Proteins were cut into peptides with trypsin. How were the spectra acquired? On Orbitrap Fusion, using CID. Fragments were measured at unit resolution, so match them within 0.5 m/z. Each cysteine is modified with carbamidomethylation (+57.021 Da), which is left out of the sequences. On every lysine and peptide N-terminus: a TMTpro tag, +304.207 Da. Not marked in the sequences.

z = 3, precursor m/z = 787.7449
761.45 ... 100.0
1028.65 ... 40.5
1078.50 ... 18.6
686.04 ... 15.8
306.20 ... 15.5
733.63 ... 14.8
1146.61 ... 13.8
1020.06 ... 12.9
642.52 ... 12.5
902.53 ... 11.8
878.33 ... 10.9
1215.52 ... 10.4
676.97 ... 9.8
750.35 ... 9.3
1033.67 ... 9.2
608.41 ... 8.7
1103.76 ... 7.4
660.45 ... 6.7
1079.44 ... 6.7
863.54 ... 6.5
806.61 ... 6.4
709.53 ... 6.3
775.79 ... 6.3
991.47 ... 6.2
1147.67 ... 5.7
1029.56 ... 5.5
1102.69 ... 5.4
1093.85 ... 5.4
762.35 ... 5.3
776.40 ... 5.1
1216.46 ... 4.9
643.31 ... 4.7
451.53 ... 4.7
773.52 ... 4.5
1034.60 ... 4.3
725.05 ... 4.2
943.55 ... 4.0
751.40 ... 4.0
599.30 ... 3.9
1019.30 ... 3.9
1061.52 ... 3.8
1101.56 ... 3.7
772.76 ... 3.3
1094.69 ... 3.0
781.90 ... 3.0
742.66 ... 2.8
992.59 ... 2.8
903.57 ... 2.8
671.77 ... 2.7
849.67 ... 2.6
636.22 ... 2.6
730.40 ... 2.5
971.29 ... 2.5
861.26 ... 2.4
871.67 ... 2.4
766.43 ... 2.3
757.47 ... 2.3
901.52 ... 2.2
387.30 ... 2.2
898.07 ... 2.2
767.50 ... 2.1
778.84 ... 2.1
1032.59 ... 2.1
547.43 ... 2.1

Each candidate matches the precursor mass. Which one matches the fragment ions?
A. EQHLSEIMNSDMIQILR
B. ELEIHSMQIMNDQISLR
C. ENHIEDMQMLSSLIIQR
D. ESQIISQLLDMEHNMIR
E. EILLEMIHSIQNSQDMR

EILLEMIHSIQNSQDMR, option E.

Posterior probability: 99%
Annotation:
306.20	y2
547.43	b2
608.41	y10(2+)
636.22	y5
642.52	b8(2+) or b3-18
660.45	b3
676.97	b9-18(2+)
686.04	b9(2+)
730.40	y12(2+)
733.63	b10-18(2+)
750.35	y6
751.40	y6 isotope
773.52	b4
806.61	b11(2+)
863.54	b12(2+)
878.33	y7
902.53	b5
903.57	b5 isotope
991.47	y8
992.59	y8 isotope
1028.65	b15(2+)
1033.67	b6
1034.60	b6 isotope
1061.52	y9-17
1078.50	y9
1079.44	y9 isotope
1146.61	b7
1147.67	b7 isotope
1215.52	y10
1216.46	y10 isotope